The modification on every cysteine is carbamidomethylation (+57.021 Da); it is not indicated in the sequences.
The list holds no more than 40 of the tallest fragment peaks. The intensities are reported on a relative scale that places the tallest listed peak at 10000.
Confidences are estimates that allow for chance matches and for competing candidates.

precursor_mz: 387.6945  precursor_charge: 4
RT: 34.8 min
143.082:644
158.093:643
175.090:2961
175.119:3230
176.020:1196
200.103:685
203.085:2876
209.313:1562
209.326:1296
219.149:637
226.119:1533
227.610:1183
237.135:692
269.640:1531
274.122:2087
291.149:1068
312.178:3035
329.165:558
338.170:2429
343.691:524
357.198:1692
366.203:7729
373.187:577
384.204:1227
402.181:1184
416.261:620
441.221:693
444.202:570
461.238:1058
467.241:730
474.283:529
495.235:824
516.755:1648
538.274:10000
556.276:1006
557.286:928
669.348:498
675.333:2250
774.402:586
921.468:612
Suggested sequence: MAAQPQFVHPEHR (confident)
Mods: none
Formula: C68H102N22O18S
Monoisotopic mass: 1546.7463 Da
Explained intensity: 65%
Backbone bonds with an ion: 10 of 12
Source protein: Calsyntenin-1 (Clstn1, Q9EPL2)
Position in protein: 825-837
Organism: Mus musculus
Observed mass: 1546.749 Da
Specificity: one end was not made by the enzyme
Peak annotations:
  143.082 internal AA
  158.093 y1-17
  175.090 a2
  175.119 y1
  200.103 internal AQ
  203.085 b2
  226.119 internal QP
  237.135 internal VH
  269.640 y4(2+)
  274.122 b3
  312.178 y2
  329.165 y5-18(2+)
  338.170 y5(2+)
  373.187 internal PQF
  384.204 internal FVH
  402.181 b4
  441.221 y3
  461.238 y7(2+)
  516.755 y8-17(2+)
  538.274 y4
  675.333 y5
  774.402 y6
  921.468 y7

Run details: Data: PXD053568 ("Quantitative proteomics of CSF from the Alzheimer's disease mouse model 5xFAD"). Sample source (organism): Mus musculus. The protease used was trypsin. Mass spectrometer Q Exactive HF, fragmentation HCD.